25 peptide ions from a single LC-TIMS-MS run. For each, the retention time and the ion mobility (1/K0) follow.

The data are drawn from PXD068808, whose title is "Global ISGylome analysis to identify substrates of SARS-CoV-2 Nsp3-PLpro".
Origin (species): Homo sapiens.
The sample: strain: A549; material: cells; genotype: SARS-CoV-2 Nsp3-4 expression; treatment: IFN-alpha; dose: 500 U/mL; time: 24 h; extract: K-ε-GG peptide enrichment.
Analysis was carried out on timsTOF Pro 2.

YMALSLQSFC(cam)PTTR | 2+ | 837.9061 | 42.4 min | 1.021
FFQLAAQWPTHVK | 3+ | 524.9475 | 40.0 min | 0.804
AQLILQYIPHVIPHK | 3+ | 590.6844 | 41.5 min | 0.823
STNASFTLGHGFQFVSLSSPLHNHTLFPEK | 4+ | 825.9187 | 43.7 min | 0.975
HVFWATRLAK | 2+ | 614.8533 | 28.9 min | 0.899
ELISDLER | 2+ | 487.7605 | 27.6 min | 0.821
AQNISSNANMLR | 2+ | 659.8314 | 25.9 min | 0.907
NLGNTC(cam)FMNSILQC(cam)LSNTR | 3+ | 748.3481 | 51.9 min | 0.927
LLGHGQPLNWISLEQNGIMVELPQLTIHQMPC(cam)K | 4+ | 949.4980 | 51.0 min | 1.048
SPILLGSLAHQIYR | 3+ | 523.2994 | 40.7 min | 0.806
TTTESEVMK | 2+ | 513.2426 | 18.6 min | 0.782
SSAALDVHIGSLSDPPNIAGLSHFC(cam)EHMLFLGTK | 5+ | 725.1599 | 47.1 min | 0.922
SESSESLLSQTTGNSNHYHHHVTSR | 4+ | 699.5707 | 21.7 min | 0.902
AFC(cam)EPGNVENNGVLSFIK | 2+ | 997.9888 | 44.1 min | 1.113
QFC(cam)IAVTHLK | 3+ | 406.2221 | 32.3 min | 0.714
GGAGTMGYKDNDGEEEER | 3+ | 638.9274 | 18.7 min | 0.816
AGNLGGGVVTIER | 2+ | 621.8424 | 30.0 min | 0.892
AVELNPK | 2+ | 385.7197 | 20.3 min | 0.719
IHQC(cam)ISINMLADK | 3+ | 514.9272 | 33.8 min | 0.727
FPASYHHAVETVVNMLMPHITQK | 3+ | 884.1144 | 46.9 min | 1.046
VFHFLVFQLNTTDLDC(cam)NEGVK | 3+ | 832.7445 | 48.2 min | 0.935
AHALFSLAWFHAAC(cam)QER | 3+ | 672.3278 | 42.2 min | 0.910
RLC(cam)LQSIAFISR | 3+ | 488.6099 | 39.3 min | 0.761
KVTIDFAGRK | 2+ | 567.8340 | 23.8 min | 0.882
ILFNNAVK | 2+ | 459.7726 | 30.4 min | 0.781